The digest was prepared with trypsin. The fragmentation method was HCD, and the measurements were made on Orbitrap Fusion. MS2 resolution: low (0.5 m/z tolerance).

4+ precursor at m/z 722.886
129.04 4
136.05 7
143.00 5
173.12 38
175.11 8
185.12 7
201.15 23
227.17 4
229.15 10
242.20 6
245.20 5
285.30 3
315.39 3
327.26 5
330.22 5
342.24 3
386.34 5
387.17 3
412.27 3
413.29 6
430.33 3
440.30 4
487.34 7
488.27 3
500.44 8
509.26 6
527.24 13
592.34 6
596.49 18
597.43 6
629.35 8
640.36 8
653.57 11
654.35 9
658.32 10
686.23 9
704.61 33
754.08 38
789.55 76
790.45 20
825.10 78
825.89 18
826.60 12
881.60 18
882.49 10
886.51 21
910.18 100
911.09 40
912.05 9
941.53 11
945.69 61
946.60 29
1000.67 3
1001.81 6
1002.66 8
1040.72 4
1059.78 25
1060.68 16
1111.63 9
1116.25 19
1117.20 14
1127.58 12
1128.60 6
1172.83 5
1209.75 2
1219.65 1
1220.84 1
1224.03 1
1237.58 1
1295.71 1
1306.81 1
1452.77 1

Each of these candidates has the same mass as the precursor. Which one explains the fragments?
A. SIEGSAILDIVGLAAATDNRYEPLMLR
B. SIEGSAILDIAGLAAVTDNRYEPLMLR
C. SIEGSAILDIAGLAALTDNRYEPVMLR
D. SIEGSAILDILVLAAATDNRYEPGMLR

Candidate B, SIEGSAILDIAGLAAVTDNRYEPLMLR.

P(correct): 0.99
Ions assigned: 910.18 = y16++, 825.10 = y14++, 789.55 = y13++, 945.69 = y17++, 173.12 = a2+, 754.08 = y12++, 704.61 = y11++, 1059.78 = y19++, 201.15 = b2+, 886.51 = b9+, 1116.25 = y20++, 881.60 = y15++, 596.49 = y9++, 527.24 = b6-H2O+, 1127.58 = b12+, 658.32 = b7+, 640.36 = b7-H2O+, 175.11 = y1+, 629.35 = y5+, 136.05 = imm(Y), 1128.60 = b12+ M+1, 330.22 = b3+, 1172.83 = y21++, 315.39 = y5++, 1306.81 = y10+